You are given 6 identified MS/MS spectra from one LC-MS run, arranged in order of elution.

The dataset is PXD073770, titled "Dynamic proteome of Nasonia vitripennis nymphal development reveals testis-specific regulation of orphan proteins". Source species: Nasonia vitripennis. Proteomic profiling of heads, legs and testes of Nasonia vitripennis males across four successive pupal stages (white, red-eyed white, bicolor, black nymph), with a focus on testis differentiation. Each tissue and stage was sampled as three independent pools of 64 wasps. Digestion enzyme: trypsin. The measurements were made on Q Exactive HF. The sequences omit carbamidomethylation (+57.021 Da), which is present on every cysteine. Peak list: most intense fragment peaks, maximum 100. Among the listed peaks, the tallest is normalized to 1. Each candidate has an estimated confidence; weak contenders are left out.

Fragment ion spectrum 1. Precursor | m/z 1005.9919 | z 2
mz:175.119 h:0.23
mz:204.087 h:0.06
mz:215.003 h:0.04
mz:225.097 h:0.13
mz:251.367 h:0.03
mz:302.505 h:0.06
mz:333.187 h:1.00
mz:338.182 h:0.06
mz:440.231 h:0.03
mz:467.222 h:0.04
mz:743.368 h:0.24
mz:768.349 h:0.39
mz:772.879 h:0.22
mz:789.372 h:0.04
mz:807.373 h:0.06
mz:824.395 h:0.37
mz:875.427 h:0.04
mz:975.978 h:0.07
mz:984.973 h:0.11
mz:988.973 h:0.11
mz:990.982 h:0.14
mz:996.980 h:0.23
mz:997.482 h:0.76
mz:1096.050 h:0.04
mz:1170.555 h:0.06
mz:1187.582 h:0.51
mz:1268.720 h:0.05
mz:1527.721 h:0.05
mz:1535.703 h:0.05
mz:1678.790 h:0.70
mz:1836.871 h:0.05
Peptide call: SHLENSRPPFGGGQVDSAR
Estimated confidence: fairly high, 90%
Alternative assignments: none close
Molecular formula: C84H131N29O29
Peak identities: 175.119 y1 | 333.187 y3 | 789.372 y8 | 1187.582 y12 | 772.879 y15^2 | 225.097 b2 | 338.182 b3 | 467.222 b4 | 824.395 b7 | 1678.790 b16 | 1836.871 b18 | 1170.555 y12-NH3 | 1527.721 y15-NH3 | 807.373 b7-NH3 | 996.980 precursor-H2O^2 | 997.482 precursor-NH3^2

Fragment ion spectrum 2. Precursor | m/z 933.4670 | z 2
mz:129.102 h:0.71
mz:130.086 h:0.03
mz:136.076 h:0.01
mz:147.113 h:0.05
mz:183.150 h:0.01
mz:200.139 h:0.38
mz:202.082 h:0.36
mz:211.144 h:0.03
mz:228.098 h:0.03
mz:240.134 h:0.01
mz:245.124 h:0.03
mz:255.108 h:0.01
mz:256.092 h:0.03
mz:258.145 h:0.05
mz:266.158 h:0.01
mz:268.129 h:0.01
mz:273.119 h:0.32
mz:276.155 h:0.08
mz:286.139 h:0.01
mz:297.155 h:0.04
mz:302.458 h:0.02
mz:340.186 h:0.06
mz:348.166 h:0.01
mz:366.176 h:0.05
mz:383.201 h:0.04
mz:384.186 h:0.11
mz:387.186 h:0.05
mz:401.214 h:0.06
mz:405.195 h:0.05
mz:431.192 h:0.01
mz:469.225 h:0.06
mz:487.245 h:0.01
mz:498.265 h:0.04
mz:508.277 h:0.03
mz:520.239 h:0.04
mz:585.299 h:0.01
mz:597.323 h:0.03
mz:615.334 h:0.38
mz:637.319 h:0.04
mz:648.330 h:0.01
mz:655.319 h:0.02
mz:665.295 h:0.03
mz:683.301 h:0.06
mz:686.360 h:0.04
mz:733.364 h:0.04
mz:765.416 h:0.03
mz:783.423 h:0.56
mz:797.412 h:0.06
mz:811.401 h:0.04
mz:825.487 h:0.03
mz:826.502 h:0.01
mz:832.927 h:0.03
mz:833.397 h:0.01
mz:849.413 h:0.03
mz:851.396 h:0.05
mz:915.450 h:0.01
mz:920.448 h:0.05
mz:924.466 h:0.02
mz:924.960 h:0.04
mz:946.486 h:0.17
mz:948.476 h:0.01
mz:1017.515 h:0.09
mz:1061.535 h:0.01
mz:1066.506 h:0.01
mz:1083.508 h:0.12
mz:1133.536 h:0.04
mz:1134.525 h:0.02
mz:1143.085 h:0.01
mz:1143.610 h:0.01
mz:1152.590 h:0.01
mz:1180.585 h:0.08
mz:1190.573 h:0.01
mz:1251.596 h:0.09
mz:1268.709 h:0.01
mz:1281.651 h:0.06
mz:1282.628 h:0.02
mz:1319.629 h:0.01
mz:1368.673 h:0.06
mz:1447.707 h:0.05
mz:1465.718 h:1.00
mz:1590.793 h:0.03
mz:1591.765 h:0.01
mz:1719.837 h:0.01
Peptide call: SNAKPSTYAYPAPLEEK
Estimated confidence: high, 99%
Alternative assignments: none close
Molecular formula: C84H128N20O28
Peak identities: 147.113 y1 | 276.155 y2 | 405.195 y3 | 615.334 y5 | 783.423 y7 | 946.486 y8 | 1017.515 y9 | 1281.651 y11 | 1368.673 y12 | 1465.718 y13 | 733.364 y13^2 | 797.412 y14^2 | 832.927 y15^2 | 202.082 b2 | 273.119 b3 | 401.214 b4 | 498.265 b5 | 585.299 b6 | 849.413 b8 | 920.448 b9 | 1083.508 b10 | 1251.596 b12 | 1590.793 b15 | 1719.837 b16 | 129.102 y1-H2O | 130.086 y1-NH3 | 258.145 y2-H2O | 387.186 y3-H2O | 597.323 y5-H2O | 765.416 y7-H2O | 1447.707 y13-H2O | 255.108 b3-H2O | 256.092 b3-NH3 | 383.201 b4-H2O | 384.186 b4-NH3 | 245.124 a3 | 924.466 precursor-H2O^2 | 924.960 precursor-NH3^2 | 183.150 int PL-CO | 200.139 int AK | 211.144 int PL | 268.129 int PST-H2O | 286.139 int PST | 340.186 int PLE | 469.225 int PLEE | 508.277 int PAPLE | 520.239 int PSTYA | 637.319 int PAPLEE | 683.301 int PSTYAY | 136.076 Imm-Y

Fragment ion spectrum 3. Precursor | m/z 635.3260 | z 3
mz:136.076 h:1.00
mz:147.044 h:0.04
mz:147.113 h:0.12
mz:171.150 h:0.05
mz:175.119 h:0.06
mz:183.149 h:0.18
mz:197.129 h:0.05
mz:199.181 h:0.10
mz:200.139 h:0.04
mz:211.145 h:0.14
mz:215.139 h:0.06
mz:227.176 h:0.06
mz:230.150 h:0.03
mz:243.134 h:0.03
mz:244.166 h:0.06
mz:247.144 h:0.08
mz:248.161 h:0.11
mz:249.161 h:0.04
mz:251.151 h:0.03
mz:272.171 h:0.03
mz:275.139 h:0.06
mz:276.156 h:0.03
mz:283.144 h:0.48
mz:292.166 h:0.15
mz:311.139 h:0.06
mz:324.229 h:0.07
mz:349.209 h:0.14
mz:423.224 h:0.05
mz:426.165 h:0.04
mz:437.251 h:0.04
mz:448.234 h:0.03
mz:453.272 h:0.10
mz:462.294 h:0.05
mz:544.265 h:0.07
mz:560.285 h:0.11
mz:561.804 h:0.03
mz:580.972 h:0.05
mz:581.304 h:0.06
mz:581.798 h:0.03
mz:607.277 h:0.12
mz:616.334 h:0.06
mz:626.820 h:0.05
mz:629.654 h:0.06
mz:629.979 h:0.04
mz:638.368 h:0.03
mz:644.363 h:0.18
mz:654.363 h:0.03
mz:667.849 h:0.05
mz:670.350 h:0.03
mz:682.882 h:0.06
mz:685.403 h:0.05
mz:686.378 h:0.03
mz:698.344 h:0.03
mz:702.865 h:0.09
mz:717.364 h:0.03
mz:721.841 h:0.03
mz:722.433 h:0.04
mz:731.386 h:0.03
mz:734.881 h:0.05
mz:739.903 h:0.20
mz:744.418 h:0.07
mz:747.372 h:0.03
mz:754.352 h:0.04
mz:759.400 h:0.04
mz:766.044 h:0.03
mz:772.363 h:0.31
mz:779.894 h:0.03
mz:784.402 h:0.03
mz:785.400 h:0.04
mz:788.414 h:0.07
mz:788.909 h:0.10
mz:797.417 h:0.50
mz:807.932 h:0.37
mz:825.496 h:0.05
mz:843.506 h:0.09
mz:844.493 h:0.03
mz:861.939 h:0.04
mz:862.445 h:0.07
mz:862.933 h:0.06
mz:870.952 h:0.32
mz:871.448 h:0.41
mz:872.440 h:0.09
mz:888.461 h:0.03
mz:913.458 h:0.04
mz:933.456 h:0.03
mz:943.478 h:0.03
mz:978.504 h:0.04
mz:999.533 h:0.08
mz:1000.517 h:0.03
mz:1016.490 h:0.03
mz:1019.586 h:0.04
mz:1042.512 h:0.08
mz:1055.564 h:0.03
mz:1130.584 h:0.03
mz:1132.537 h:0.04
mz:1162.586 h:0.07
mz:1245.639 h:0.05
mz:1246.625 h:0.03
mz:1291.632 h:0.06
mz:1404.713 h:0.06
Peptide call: YFDNGGKREDLFITTK
Estimated confidence: high, 99%
Alternative assignments: none close
Molecular formula: C86H130N22O27
Peak identities: 147.113 y1 | 248.161 y2 | 349.209 y3 | 462.294 y4 | 654.363 y11^2 | 682.882 y12^2 | 739.903 y13^2 | 797.417 y14^2 | 870.952 y15^2 | 580.972 y15^3 | 311.139 b2 | 426.165 b3 | 721.841 b12^2 | 230.150 y2-H2O | 731.386 y13-NH3^2 | 788.414 y14-H2O^2 | 788.909 y14-NH3^2 | 861.939 y15-H2O^2 | 862.445 y15-NH3^2 | 283.144 a2 | 629.654 precursor-NH3^3 | 197.129 int IT-H2O | 215.139 int IT | 136.076 Imm-Y | 581.304 y15^3 iso1 | 871.448 y15^2 iso1
Another precursor seems to contribute: YKPILEYKVPDHFEK/3 at m/z 636.01, with 276.156 y2 | 292.166 b2 | 423.224 y3 | 560.285 y4 | 772.363 y6 | 999.533 y8 | 1162.586 y9 | 1291.632 y10 | 1404.713 y11

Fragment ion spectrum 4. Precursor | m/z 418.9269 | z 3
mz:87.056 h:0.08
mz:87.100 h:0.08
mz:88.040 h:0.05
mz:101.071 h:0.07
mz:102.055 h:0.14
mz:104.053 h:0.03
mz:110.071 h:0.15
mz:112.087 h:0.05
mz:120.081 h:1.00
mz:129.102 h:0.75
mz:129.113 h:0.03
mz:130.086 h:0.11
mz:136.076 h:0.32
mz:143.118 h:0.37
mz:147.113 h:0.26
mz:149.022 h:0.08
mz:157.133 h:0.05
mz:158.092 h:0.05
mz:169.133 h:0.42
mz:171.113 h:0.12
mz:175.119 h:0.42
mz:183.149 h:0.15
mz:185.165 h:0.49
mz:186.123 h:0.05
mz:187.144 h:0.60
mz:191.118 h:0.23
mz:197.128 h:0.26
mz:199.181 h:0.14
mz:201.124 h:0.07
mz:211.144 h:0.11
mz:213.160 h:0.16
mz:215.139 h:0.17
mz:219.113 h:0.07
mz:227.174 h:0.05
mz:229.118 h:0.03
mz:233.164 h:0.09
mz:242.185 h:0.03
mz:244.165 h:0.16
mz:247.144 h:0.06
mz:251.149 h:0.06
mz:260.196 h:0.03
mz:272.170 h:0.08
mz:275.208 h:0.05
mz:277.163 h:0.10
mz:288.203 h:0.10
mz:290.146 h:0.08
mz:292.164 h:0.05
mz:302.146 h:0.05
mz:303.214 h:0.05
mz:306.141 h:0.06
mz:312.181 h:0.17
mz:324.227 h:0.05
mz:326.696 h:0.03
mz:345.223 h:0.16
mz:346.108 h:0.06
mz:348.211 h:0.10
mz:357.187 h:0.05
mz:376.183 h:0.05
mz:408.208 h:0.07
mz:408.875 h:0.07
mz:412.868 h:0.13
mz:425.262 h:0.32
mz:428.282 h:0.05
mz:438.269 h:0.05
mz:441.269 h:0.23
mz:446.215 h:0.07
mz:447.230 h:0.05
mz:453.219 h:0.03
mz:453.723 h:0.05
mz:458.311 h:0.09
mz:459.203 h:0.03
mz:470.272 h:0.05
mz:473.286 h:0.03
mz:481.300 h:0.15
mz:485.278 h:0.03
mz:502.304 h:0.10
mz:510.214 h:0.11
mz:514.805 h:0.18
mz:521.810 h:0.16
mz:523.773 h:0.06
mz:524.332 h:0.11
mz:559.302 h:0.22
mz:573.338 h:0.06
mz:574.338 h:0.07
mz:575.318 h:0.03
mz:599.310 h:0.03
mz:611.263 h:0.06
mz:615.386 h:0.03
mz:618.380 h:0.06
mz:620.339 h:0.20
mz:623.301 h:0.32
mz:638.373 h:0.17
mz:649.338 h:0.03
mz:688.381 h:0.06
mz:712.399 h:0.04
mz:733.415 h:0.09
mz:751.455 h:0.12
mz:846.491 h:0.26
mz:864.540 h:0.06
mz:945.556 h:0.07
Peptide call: IVPVIDTELKK
Estimated confidence: fairly high, 90%
Alternative assignments: none close
Molecular formula: C58H103N13O17
Peak identities: 147.113 y1 | 275.208 y2 | 618.380 y5 | 733.415 y6 | 846.491 y7 | 945.556 y8 | 473.286 y8^2 | 521.810 y9^2 | 348.211 y9^3 | 213.160 b2 | 129.102 y1-H2O | 130.086 y1-NH3 | 185.165 a2 | 88.040 Imm-D | 102.055 Imm-E
Another precursor seems to contribute: RAELEQALGIR/3 at m/z 419.24, with 175.119 y1 | 288.203 y2 | 345.223 y3 | 357.187 b3 | 458.311 y4 | 470.272 b4 | 599.310 b5

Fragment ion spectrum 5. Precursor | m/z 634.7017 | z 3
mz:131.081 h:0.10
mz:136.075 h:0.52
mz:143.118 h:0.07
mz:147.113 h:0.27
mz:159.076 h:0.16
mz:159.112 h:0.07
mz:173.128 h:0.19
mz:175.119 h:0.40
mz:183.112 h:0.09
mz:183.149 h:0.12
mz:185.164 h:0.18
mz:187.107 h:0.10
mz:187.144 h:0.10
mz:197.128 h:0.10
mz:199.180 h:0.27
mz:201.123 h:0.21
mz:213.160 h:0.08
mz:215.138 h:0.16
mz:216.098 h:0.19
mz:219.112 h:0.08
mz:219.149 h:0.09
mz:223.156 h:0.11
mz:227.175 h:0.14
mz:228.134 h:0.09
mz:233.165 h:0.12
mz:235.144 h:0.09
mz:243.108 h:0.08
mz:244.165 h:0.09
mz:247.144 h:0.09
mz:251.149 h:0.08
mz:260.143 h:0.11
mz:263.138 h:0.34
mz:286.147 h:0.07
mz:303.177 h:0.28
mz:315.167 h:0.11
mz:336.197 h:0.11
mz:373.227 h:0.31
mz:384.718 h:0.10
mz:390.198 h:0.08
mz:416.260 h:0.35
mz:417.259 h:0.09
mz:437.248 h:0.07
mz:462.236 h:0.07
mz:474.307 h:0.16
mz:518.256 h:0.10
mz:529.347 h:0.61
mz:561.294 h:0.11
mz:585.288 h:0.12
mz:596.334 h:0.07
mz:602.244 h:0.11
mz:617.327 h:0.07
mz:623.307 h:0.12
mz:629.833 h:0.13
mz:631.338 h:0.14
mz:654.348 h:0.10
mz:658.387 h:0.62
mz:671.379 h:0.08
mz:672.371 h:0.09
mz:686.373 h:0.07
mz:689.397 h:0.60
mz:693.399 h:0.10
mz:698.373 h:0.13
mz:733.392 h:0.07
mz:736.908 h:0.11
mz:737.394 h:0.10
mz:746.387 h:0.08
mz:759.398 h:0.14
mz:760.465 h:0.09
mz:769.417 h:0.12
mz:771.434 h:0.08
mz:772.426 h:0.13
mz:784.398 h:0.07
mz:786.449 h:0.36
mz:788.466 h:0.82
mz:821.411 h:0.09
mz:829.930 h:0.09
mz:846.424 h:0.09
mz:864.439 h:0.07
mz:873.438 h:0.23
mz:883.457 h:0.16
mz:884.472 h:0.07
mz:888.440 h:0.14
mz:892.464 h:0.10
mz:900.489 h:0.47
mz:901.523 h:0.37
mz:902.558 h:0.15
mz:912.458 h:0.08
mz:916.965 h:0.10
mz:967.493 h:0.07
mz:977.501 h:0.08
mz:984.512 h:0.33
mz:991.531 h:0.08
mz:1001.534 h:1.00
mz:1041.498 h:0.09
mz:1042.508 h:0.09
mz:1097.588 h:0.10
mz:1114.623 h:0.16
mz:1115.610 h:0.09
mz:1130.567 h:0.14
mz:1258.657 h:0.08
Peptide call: KVFVSQVITNQELIQR
Estimated confidence: high, 99%
Alternative assignments: none close
Molecular formula: C85H144N24O25
Peak identities: 175.119 y1 | 303.177 y2 | 416.260 y3 | 529.347 y4 | 658.387 y5 | 786.449 y6 | 900.489 y7 | 1001.534 y8 | 1114.623 y9 | 671.379 y11^2 | 474.307 b4 | 689.397 b6 | 788.466 b7 | 286.147 y2-NH3 | 769.417 y6-NH3 | 384.718 y6-H2O^2 | 883.457 y7-NH3 | 984.512 y8-NH3 | 1097.588 y9-NH3 | 672.371 b6-NH3 | 336.197 b6-H2O^2 | 771.434 b7-NH3 | 159.112 int VS-CO | 185.164 int VI-CO | 187.107 int VS | 187.144 int IT-CO | 197.128 int IT-H2O | 199.180 int LI-CO | 213.160 int VI | 215.138 int IT | 216.098 int SQ | 219.149 int VF-CO | 227.175 int LI | 228.134 int QV | 243.108 int NQ | 247.144 int VF | 315.167 int VSQ | 462.236 int FVSQ

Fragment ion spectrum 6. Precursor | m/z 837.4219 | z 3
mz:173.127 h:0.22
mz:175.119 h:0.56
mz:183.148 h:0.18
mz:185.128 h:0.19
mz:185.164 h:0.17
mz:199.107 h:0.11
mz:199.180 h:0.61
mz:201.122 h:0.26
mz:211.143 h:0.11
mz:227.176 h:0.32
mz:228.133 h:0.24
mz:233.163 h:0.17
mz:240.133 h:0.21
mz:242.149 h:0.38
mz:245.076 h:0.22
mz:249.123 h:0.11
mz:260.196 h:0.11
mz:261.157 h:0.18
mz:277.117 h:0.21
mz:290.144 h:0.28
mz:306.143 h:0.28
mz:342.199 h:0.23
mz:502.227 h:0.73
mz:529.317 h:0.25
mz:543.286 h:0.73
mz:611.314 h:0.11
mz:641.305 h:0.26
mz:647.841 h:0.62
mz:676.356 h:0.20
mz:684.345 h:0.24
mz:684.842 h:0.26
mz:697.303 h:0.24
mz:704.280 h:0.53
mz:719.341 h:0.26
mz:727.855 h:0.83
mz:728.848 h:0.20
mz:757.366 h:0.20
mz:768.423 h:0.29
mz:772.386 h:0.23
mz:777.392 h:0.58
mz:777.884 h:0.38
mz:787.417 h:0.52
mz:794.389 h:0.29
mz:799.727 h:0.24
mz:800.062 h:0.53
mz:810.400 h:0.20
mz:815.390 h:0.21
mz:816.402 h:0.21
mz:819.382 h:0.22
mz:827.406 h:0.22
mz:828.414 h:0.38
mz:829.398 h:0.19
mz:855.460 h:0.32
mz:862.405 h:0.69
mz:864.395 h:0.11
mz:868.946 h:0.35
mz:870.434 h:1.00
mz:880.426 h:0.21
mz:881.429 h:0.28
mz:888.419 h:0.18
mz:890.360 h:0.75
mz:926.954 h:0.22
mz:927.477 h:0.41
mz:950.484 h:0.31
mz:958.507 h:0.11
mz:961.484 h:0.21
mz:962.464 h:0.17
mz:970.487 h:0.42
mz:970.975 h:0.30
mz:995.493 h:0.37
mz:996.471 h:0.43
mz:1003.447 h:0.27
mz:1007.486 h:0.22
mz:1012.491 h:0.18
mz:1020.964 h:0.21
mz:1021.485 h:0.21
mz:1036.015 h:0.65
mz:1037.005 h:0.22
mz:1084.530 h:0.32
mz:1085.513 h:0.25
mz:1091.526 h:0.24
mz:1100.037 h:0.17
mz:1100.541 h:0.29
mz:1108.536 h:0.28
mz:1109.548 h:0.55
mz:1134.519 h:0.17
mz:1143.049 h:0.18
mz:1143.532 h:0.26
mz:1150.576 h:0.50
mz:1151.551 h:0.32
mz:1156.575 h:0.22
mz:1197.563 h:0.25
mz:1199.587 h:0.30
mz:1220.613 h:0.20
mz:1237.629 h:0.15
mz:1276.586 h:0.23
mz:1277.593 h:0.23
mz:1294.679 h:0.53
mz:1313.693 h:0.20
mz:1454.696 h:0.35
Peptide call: IPTQGNYYPLAAAGYIEDERIR
Estimated confidence: fairly high, 90%
Alternative assignments: none close
Molecular formula: C113H172N30O35
Peak identities: 175.119 y1 | 1150.576 y9 | 787.417 y14^2 | 868.946 y15^2 | 950.484 y16^2 | 1007.486 y17^2 | 1036.015 y18^2 | 1100.037 y19^2 | 799.727 y21^3 | 211.143 b2 | 611.314 b6 | 1091.526 y19-NH3^2 | 183.148 a2 | 800.062 y21^3 iso1 | 1100.541 y19^2 iso1
Another precursor seems to contribute: LLDETSLWVCPINDSPKPPSSR/3 at m/z 837.76, with 227.176 b2 | 342.199 b3 | 543.286 y5 | 855.460 y8 | 970.487 y9 | 1084.530 y10 | 1454.696 y13